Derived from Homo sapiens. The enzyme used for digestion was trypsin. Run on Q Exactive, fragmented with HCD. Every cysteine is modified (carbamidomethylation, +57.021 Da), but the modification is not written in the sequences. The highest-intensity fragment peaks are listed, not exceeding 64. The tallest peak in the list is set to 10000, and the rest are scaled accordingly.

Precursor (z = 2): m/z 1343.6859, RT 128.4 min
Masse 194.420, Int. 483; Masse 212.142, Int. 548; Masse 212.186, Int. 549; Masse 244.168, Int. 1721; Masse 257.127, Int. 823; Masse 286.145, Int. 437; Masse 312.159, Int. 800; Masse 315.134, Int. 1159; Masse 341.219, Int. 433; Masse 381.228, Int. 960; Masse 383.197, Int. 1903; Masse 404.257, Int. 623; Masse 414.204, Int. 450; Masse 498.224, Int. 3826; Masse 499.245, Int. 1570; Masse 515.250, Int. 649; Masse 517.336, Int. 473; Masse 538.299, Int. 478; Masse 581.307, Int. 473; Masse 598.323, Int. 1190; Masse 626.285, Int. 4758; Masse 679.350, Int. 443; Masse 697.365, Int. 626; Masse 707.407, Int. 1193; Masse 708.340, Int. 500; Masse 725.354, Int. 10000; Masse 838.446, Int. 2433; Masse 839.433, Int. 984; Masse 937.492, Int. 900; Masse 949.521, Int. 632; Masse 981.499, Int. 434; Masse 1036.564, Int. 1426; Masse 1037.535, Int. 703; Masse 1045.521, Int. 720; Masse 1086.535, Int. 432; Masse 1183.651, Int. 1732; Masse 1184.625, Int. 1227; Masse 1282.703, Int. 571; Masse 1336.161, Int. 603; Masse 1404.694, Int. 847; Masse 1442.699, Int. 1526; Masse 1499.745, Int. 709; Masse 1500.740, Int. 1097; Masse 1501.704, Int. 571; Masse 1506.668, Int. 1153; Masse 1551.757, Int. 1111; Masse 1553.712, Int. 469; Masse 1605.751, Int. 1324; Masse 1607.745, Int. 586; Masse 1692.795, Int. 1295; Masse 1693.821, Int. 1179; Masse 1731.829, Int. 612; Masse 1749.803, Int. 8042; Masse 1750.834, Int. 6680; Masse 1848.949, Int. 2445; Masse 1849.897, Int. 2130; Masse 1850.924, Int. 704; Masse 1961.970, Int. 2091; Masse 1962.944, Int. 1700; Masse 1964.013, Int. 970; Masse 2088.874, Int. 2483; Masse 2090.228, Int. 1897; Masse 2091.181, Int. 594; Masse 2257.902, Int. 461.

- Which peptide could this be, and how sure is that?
  [Gln->pyro-Glu]-QTVADQVLVGSYCVFSNQGGLVHPK [very high, 99%]

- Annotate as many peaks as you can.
  y2: 244.168
b3: 312.159
internal ADQ: 315.134
internal QVL: 341.219
y3: 381.228
b4: 383.197
internal VADQ: 414.204
b5: 498.224
b6: 626.285
y7: 707.407
b7-NH3: 708.340
b7: 725.354
b8: 838.446
b9: 937.492
y9: 949.521
y18++: 981.499
y10: 1036.564
y20-NH3++: 1086.535
y11: 1183.651
y12: 1282.703
y13: 1442.699
y15: 1692.795
y16-H2O: 1731.829
y16: 1749.803
y17: 1848.949
y18: 1961.970
b18-NH3: 1962.944

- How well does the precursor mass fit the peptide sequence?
  A theoretical m/z of 1343.6683 puts the error at +13.1 ppm.

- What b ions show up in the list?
  b3, b4, b5, b6, b7, b8 and b9.